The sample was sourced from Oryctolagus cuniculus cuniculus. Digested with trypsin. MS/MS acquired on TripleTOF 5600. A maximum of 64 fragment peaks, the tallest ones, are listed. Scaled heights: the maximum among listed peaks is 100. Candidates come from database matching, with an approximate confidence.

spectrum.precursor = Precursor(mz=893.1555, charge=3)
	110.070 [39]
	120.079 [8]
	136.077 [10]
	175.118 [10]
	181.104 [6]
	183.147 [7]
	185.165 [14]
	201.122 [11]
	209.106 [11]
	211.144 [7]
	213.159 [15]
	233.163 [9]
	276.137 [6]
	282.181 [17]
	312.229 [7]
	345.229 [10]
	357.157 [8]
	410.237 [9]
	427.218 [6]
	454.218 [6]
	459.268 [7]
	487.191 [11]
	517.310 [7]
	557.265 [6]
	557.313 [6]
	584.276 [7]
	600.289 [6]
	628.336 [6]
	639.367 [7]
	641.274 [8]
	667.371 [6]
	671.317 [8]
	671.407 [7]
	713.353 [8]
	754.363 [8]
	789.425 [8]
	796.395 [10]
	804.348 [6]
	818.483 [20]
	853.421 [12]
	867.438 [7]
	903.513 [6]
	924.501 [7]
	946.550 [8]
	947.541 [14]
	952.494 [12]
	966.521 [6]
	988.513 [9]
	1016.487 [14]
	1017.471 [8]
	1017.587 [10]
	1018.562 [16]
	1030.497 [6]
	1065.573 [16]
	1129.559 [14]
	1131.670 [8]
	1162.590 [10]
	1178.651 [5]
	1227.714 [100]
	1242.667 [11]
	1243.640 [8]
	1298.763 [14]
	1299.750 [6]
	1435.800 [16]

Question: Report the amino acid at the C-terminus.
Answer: Arginine (R)

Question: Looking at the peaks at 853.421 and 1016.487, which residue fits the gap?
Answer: That is a gap of 163.066, so it matches tyrosine (Y) (residue mass 163.063).

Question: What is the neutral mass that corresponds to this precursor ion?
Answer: 2676.445 Da; that is (m/z − 1.00728) times 3.

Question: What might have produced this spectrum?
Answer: IVVM(+15.99)AHEGYLIHAPLAQFLVNAVR
Match confidence: 0.99

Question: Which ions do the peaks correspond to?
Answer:
- 110.070: imm(H)
- 120.079: imm(F)
- 136.077: imm(Y)
- 175.118: y(1)
- 183.147: int(PL-CO)
- 185.165: a(2)
- 211.144: int(PL)
- 213.159: b(2)
- 276.137: int(QF)
- 282.181: int(APL)
- 312.229: b(3)
- 345.229: y(3)
- 410.237: int(PLAQ)
- 427.218: b(8)++
- 459.268: b(4)
- 487.191: int(HEGY)
- 639.367: a(6)
- 667.371: b(6)
- 671.407: y(6)
- 789.425: y(21)+++
- 796.395: b(7)
- 818.483: y(7)
- 853.421: b(8)
- 946.550: y(8)
- 952.494: b(9)-CH4SO
- 1016.487: b(9)
- 1017.587: y(9)
- 1065.573: y(19)-H2O++
- 1129.559: b(10)
- 1178.651: b(11)-CH4SO
- 1227.714: y(11)
- 1242.667: b(11)
- 1298.763: y(12)
- 1435.800: y(13)